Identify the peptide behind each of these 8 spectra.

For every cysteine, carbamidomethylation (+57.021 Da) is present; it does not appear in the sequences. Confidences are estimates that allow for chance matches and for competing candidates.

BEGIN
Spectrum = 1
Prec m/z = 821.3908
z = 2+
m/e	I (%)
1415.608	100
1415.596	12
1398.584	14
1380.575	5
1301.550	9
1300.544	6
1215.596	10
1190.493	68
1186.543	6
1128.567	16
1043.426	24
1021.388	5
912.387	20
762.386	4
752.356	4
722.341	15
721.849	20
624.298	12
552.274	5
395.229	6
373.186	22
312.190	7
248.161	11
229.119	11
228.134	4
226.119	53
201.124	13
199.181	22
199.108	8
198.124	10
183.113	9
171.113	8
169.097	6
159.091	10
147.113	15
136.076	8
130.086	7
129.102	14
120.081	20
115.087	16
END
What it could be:
1. IIPQFMCQGGDFTK (prob. 0.99)
Chemical formula: C73H112N18O21S2; Precursor error: -1.2 ppm; Intensity explained: 69%; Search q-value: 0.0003; Order not shown by the fragments: P3-Q4, G9-D11
Identified fragments:
- 147.113: y1
- 248.161: y2
- 395.229: y3
- 624.298: y6
- 752.356: y7
- 912.387: y8
- 1043.426: y9
- 1190.493: y10
- 1415.608: y12
- 129.102: y1-H2O
- 130.086: y1-NH3
- 1300.544: y11-H2O
- 1398.584: y12-NH3
- 199.181: a2
- 198.124: int PQ-CO
- 226.119: int PQ
- 373.186: int PQF
- 120.081: Imm-F
- 1301.550: y11-H2O 13C

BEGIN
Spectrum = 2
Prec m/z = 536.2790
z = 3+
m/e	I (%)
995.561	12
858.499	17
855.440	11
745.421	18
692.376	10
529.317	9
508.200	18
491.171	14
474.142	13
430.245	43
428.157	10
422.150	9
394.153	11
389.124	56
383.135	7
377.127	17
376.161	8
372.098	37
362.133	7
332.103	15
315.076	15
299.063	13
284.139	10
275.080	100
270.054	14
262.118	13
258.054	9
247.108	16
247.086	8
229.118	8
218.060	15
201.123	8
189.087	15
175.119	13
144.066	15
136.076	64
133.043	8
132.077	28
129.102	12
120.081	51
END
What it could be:
1. EYGYVHLSAGELLR (prob. 0.90)
Chemical formula: C73H111N19O22; Precursor error: +0.0 ppm; Intensity explained: 16%; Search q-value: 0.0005; Order not shown by the fragments: E1-V5, S8-L13
Identified fragments:
- 175.119: y1
- 745.421: y7
- 858.499: y8
- 995.561: y9
- 136.076: Imm-Y

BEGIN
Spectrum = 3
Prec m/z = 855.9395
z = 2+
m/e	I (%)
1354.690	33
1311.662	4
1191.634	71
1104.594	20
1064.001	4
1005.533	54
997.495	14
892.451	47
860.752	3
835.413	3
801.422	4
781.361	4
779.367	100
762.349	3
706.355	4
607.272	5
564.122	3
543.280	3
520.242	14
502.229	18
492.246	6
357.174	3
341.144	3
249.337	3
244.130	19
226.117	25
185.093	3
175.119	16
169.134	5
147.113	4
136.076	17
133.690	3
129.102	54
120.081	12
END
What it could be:
1. [Acetyl]-ADKYSVLLPTYNER (prob. 0.95)
Chemical formula: C77H119N19O25; Precursor error: +1.2 ppm; Intensity explained: 73%; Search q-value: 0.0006; Order not shown by the fragments: A1-K3, P9-E13
Identified fragments:
- 175.119: y1
- 779.367: y6
- 892.451: y7
- 1005.533: y8
- 1104.594: y9
- 1191.634: y10
- 1354.690: y11
- 357.174: b3
- 520.242: b4
- 607.272: b5
- 762.349: y6-NH3
- 502.229: b4-H2O
- 801.422: b7-H2O
- 492.246: a4
- 244.130: int DK
- 136.076: Imm-Y

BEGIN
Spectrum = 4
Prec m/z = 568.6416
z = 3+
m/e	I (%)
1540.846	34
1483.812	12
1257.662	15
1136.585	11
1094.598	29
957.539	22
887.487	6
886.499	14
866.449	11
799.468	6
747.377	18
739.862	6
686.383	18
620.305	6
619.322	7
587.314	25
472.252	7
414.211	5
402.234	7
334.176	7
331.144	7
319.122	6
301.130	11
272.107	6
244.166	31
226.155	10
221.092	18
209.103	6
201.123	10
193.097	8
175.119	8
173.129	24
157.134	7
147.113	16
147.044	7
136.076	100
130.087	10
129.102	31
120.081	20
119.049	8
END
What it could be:
1. YGLIYHASLVGQSAPK (prob. 0.99)
Chemical formula: C79H122N20O22; Precursor error: -0.8 ppm; Intensity explained: 78%; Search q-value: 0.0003; Order not shown by the fragments: G11-Q12, S13-A14
Identified fragments:
- 147.113: y1
- 244.166: y2
- 402.234: y4
- 587.314: y6
- 686.383: y7
- 799.468: y8
- 886.499: y9
- 957.539: y10
- 1094.598: y11
- 1257.662: y12
- 1540.846: y15
- 221.092: b2
- 334.176: b3
- 747.377: b6
- 129.102: y1-H2O
- 130.087: y1-NH3
- 226.155: y2-H2O
- 193.097: a2
- 173.129: int SL-CO
- 201.123: int SL
- 209.103: int HA
- 301.130: int YH
- 414.211: int IYH
- 136.076: Imm-Y

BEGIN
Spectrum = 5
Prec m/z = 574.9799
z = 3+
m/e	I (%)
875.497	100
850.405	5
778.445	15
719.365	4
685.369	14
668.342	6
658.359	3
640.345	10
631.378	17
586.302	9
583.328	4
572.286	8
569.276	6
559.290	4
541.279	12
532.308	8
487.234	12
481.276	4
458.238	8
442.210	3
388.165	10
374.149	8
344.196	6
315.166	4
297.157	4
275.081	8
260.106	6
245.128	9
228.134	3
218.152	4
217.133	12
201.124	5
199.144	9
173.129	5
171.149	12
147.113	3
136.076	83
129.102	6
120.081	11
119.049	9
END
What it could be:
1. VVVCNLYPFVNTVAK (prob. 0.99)
Chemical formula: C80H127N19O21S; Precursor error: +0.2 ppm; Intensity explained: 85%; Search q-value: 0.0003; Order not shown by the fragments: V3-C4, N11-V13
Identified fragments:
- 147.113: y1
- 218.152: y2
- 532.308: y5
- 631.378: y6
- 778.445: y7
- 875.497: y8
- 199.144: b2
- 458.238: b4
- 572.286: b5
- 685.369: b6
- 129.102: y1-H2O
- 201.124: y2-NH3
- 668.342: b6-NH3
- 171.149: a2
- 217.133: int PF-CO
- 228.134: int NL
- 245.128: int PF
- 260.106: int VC
- 275.081: int CN
- 297.157: int VNT-H2O
- 315.166: int VNT
- 344.196: int PFV
- 374.149: int VCN
- 388.165: int CNL
- 487.234: int VCNL
- 559.290: int PFVNT
- 658.359: int PFVNTV
- 120.081: Imm-F
- 136.076: Imm-Y

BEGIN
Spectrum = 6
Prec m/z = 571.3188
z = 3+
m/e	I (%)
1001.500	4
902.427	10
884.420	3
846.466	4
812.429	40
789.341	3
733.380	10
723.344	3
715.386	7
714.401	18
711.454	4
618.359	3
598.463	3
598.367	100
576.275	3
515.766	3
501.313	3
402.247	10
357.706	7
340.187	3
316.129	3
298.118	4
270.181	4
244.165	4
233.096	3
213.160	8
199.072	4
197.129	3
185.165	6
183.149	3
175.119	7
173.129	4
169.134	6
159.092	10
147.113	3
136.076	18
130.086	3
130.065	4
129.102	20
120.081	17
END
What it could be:
1. EMEKDGVIVIPVGLGR (prob. 0.90)
Chemical formula: C75H130N20O23S; Precursor error: +0.4 ppm; Intensity explained: 40%; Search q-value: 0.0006; Order not shown by the fragments: E1-V7, G13-G15
Identified fragments:
- 175.119: y1
- 402.247: y4
- 501.313: y5
- 598.367: y6
- 711.454: y7
- 789.341: b7
- 902.427: b8
- 1001.500: b9
- 884.420: b8-H2O
- 233.096: a2
- 270.181: int GVI

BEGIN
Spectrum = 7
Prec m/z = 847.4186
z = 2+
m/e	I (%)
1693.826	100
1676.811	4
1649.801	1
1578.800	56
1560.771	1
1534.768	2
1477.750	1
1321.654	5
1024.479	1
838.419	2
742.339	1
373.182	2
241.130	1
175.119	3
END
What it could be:
1. DTRPTVWYSLNGER (prob. 0.90)
Chemical formula: C74H112N22O24; Precursor error: +0.4 ppm; Intensity explained: 93%; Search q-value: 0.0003; Order not shown by the fragments: P4-V6, W7-E13
Identified fragments:
- 175.119: y1
- 1024.479: y8
- 1321.654: y11
- 1477.750: y12
- 1578.800: y13
- 373.182: b3
- 1693.826: parent

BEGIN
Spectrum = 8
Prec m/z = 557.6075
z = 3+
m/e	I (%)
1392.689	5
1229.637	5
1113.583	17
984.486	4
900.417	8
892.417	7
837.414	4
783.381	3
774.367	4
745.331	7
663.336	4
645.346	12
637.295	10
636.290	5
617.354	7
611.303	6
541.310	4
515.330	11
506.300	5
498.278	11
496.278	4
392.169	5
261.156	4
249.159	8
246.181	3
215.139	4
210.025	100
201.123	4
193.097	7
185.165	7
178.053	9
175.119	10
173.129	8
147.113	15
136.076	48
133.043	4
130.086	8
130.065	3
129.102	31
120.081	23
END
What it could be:
1. KLTYYGGNYDSYVK (prob. 0.90)
Chemical formula: C78H111N17O24; Precursor error: +1.1 ppm; Intensity explained: 28%; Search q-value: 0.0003; Order not shown by the fragments: K1-Y4, Y5-N8, S11-Y12
Identified fragments:
- 147.113: y1
- 246.181: y2
- 496.278: y4
- 611.303: y5
- 774.367: y6
- 506.300: b4
- 129.102: y1-H2O
- 130.086: y1-NH3
- 136.076: Imm-Y

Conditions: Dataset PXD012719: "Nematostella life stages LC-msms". Sample organism: Nematostella vectensis. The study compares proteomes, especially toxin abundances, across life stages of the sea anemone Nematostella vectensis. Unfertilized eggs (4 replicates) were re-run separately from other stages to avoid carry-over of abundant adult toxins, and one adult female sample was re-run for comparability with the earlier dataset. enzyme=trypsin. Recorded on Q Exactive. Charge deconvolution was applied to those fragments whose charge was readable.